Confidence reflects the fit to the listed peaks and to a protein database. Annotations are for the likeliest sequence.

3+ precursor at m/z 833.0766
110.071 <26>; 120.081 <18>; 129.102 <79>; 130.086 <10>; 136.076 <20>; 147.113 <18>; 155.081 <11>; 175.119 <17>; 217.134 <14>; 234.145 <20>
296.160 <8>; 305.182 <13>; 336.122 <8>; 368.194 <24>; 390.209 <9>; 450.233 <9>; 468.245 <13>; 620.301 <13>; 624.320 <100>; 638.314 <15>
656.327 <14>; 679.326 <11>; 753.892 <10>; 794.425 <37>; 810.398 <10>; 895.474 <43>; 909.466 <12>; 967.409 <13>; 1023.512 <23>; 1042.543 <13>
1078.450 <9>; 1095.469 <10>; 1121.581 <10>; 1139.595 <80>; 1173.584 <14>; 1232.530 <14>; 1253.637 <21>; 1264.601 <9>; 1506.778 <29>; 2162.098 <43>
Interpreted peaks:
- y_1+, 175.119
- y_3+, 390.209
- y_5+, 624.320
- y_7+, 794.425
- y_8+, 895.474
- y_9+, 1042.543
- y_10+, 1139.595
- y_11+, 1253.637
- y_14+, 1506.778
- y_14++, 753.892
- y_21+, 2162.098
- b_3+, 336.122
- y_10-H2O+, 1121.581
- b_7-CH4SO+, 638.314
- internal PG, 155.081
- internal PPT, 296.160
- internal PGVN, 368.194
- internal PPTAT, 468.245
- immonium H, 110.071
- immonium F, 120.081
Leading candidate: TSM[+15.9949]PPTATSTPGVNPFTGLPHSQR - 90%
Mods: oxidation on M3
Formula: C107H169N31O36S
Calculated monoisotopic mass: 2496.2067 Da
Mass error: +0.5 ppm
Bond coverage: 10 of 23
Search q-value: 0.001
Observed mass: 2496.208 Da
Residues whose order the peaks leave open: T1-M3, P4-T10, P11-V13, G18-L19, P20-H21, S22-Q23

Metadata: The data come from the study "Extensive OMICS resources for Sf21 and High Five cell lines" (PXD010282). Species in the dataset: Spodoptera frugiperda and Trichoplusia ni. Conditions of this sample: strain: Sf21; material: cells; extract: tryptic peptides, high pH reversed-phase prefractionated; method: MaxQuant Andromeda peak list, HCD FTMS. The peptides come from proteins digested with trypsin. Fragments with a clear isotope pattern were recalculated as singly charged ions.